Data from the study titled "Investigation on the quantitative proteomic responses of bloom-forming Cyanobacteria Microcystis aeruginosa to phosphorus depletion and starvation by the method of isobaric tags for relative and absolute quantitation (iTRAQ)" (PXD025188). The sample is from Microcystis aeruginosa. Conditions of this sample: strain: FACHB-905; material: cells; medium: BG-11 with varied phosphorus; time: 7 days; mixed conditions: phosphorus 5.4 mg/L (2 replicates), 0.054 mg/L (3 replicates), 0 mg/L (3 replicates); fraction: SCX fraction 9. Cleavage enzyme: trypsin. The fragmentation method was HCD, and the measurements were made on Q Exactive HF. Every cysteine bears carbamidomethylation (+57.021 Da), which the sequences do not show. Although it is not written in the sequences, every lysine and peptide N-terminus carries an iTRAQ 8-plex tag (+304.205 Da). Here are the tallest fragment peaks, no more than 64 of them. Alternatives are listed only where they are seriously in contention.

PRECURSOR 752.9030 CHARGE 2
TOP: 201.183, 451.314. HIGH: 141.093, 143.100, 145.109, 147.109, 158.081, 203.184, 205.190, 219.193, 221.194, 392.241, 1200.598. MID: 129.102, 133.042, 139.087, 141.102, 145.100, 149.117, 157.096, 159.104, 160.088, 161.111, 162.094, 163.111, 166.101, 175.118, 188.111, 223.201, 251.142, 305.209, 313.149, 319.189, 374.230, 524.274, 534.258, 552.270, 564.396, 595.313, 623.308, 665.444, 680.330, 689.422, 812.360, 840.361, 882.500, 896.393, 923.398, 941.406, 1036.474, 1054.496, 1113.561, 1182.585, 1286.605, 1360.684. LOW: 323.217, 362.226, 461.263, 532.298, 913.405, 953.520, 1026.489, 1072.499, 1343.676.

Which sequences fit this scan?
1) SCAGCTIK (0.99)

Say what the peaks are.
ion	m/z
y1	451.314
b1	392.241
tag ion	305.209
b6	941.406
b6-H2O	923.398
b4	680.330
b5	840.361
b2	552.270
b3	623.308
b7	1054.496
y2	564.396
y5	882.500
a3	595.313
y3	665.444
a2	524.274
y7	1113.561
a5	812.360
b2-H2O	534.258
b7-H2O	1036.474
immonium C(cam)	133.042
a7	1026.489
a6	913.405

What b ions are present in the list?
b1, b2, b3, b4, b5, b6 and b7.